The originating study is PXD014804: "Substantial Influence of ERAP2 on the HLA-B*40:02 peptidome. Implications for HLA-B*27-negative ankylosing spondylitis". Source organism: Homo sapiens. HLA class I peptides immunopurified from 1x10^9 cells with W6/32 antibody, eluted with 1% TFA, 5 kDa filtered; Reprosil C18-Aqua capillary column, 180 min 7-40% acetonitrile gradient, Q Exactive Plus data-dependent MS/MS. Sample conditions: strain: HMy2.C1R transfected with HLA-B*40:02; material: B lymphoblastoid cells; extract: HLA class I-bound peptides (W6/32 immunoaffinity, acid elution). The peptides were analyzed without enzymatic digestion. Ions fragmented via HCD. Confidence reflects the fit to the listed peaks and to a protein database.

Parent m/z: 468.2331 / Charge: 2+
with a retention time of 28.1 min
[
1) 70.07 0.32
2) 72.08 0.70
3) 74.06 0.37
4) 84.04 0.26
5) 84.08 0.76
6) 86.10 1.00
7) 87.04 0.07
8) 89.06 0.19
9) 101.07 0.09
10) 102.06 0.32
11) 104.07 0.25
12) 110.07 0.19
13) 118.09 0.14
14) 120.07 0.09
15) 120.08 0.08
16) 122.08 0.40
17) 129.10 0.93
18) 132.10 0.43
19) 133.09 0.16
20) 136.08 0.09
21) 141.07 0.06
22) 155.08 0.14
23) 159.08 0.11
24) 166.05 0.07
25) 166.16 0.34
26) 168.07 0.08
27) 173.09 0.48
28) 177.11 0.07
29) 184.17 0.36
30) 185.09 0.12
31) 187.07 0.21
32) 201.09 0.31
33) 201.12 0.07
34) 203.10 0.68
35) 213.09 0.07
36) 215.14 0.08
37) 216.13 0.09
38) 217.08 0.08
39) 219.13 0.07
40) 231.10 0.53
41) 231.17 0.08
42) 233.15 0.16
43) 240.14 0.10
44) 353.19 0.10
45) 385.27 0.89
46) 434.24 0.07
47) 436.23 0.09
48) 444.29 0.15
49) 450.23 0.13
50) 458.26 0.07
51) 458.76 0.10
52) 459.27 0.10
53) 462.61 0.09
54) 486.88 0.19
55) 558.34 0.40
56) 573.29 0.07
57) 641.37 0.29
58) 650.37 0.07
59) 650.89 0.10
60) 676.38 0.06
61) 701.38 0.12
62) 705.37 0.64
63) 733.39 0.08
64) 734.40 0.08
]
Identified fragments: 118.09 (y1 +V), 231.17 (y2 +I), 444.29 (y4 +GR), 558.34 (y5 +N), 705.37 (y6 +M[Oxidation]), 353.19 (y6++), 231.10 (b2 +TE), 641.37 (y6-CH4SO), 213.09 (b2-H2O), 74.06 (a1), 203.10 (a2), 436.23 (precursor-CH4SO++), 72.08 (immonium V), 84.04 (immonium E-H2O), 86.10 (immonium L/I), 102.06 (immonium E)
Top candidate: TEM[Oxidation]NGRIV - 0.99
Modified residues: oxidation on M3 | Share of listed intensity explained: 39% | Cleavages seen: 5 of 7 | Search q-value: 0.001 | Order not fixed by the main ion series: T1-E2, G5-R6